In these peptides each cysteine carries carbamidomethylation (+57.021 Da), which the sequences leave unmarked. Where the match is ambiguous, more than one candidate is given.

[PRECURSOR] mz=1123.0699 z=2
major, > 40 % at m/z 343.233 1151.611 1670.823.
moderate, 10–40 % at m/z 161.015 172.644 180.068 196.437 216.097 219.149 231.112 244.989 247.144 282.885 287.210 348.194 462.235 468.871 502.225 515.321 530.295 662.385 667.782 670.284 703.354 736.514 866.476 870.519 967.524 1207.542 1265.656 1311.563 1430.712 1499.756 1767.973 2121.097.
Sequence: VFTNIGNAYNPSTGFFTAPVK (confident, 99%)
Mods: none; Formula: C105H153N25O30; Calculated mass: 2244.1215 Da; Precursor error: +1.7 ppm; Matched intensity: 56%; Cleavages seen: 12 of 20; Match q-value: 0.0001; Stretches of unproven order: V1-F2, G6-N7, A8-Y9, P11-S12, G14-F15, T17-A18, P19-K21
Fragment assignments:
216.097 TN internal
219.149 a2
247.144 b2
343.233 y3
348.194 b3
462.235 b4
515.321 y5
662.385 y6
866.476 y8
967.524 y9
1151.611 y11
1265.656 y12
1499.756 y14
1670.823 y16

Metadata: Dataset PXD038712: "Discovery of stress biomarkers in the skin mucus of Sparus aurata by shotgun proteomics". Sample source (organism): Sparus aurata. Experimental condition: material: skin mucus; treatment: hypoxia. Protease for the digest: trypsin. Instrument of acquisition: Q Exactive.